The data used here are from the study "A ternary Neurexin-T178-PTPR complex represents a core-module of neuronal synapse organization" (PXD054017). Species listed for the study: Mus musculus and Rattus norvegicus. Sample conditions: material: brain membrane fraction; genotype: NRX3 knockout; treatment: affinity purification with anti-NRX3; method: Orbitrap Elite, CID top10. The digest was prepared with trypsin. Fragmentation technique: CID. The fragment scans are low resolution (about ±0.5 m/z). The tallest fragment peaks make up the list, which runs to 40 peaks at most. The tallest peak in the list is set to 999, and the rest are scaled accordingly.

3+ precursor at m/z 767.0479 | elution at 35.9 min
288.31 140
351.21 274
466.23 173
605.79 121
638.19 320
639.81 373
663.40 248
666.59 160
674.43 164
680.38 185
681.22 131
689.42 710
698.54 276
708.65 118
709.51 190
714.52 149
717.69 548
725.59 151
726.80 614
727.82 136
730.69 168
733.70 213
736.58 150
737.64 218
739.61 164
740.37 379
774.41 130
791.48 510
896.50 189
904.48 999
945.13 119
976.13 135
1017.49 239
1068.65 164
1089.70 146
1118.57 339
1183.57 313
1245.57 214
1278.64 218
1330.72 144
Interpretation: TEHPMIGTTNQGQIQTNVTTK
Confidence in the match: 90%
Chemical formula: C95H159N29O35S
Monoisotopic mass: 2298.1274 Da
Bond coverage: 8 of 20
Protein: Bridge-like lipid transfer protein family member 1 (Bltp1, A2AAE1)
Location: 1691-1711
Measured neutral mass: 2298.122 Da
Fragment annotation:
288.31 140 unassigned
351.21 274 unassigned
466.23 173 unassigned
605.79 121 b11++
638.19 320 unassigned
639.81 373 unassigned
663.40 248 y6
666.59 160 y12++
674.43 164 unassigned
680.38 185 unassigned
681.22 131 unassigned
689.42 710 b13-H2O++
698.54 276 b13++
708.65 118 unassigned
709.51 190 b6
714.52 149 unassigned
717.69 548 unassigned
725.59 151 unassigned
726.80 614 unassigned
727.82 136 unassigned
730.69 168 unassigned
733.70 213 y20+++
736.58 150 unassigned
737.64 218 unassigned
739.61 164 unassigned
740.37 379 unassigned
774.41 130 y7-NH3
791.48 510 y7
896.50 189 unassigned
904.48 999 y8
945.13 119 unassigned
976.13 135 b18++
1017.49 239 b19-H2O++
1068.65 164 unassigned
1089.70 146 y10
1118.57 339 unassigned
1183.57 313 unassigned
1245.57 214 unassigned
1278.64 218 unassigned
1330.72 144 unassigned